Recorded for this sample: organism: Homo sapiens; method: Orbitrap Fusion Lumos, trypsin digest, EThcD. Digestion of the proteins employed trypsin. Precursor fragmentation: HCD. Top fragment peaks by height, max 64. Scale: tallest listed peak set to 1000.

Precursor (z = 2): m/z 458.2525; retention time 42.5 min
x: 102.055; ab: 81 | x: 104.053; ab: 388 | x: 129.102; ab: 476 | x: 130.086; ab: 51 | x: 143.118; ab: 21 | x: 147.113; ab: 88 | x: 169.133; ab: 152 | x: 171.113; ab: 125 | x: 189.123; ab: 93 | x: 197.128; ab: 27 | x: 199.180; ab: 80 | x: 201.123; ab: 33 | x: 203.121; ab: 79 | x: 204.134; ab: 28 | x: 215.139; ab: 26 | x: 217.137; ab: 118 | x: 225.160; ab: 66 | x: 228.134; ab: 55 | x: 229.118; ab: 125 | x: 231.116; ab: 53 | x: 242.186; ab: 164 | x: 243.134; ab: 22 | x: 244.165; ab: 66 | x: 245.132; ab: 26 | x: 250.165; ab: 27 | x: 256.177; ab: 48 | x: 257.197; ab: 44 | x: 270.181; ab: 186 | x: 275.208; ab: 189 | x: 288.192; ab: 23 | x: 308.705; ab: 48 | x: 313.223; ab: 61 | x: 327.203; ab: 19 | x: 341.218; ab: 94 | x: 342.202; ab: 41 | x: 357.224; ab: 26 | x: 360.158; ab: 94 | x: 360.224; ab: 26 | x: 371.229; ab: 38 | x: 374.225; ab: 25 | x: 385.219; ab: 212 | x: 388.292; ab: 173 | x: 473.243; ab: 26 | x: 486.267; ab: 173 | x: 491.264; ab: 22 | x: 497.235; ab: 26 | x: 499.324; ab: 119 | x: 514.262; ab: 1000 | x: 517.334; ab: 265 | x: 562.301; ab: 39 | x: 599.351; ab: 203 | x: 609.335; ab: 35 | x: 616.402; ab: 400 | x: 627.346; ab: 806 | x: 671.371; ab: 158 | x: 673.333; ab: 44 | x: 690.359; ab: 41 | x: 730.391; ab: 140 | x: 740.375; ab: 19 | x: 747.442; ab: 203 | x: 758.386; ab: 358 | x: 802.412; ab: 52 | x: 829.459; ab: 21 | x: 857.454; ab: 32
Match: LMGLEQPK
Estimated confidence: good
Calculated monoisotopic mass: 914.4895 Da
Explained intensity: 19%
Bond coverage: 4 of 7
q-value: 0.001
Order not fixed by the main ion series: G3-Q6
Peak annotations: {"y1-H2O+": 129.102, "imm. M": 104.053, "y6+": 671.371, "a2+": 217.137, "y1+": 147.113, "imm. E": 102.055, "y2+": 244.165, "y7+": 802.412, "y1-NH3+": 130.086, "b2+": 245.132}
Another precursor seems to contribute: RVEELMVELKK (3+), giving b2+ 256.177, y2+ 275.208, b3+ 385.219, y3+ 388.292, b4+ 514.262, y4+ 517.334, y5+ 616.402, b5+ 627.346, y6+ 747.442, b6+ 758.386, b7+ 857.454